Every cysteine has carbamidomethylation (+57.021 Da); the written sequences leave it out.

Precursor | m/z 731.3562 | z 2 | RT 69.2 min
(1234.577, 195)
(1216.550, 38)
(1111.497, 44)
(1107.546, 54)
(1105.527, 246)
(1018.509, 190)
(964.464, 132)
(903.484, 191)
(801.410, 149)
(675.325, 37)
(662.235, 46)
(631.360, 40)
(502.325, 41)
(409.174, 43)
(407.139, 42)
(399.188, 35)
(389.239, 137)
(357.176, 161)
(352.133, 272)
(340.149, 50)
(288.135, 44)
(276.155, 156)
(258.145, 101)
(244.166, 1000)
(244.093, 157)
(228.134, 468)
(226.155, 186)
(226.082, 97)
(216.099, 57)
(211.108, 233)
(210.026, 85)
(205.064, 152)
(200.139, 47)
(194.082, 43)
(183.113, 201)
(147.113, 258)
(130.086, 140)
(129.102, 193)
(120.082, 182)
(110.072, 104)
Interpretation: LNESDGTNELLEK [0.99]
Modifications: none | Elemental formula: C60H100N16O26 | Precursor mass error: -1.1 ppm | Bond coverage: 9 of 12 | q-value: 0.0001
What each peak is: y1 at 147.113, y2 at 276.155, y3 at 389.239, y4 at 502.325, y5 at 631.360, y8 at 903.484, y9 at 1018.509, y10 at 1105.527, y11 at 1234.577, b2 at 228.134, b3 at 357.176, y1-H2O at 129.102, y1-NH3 at 130.086, y2-H2O at 258.145, b2-NH3 at 211.108, b3-NH3 at 340.149, a2 at 200.139, internal-TN at 216.099, internal-NE-H2O at 226.082, internal-NE at 244.093

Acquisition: Experimental condition: organism: Helicobacter pylori. Proteins were digested with trypsin.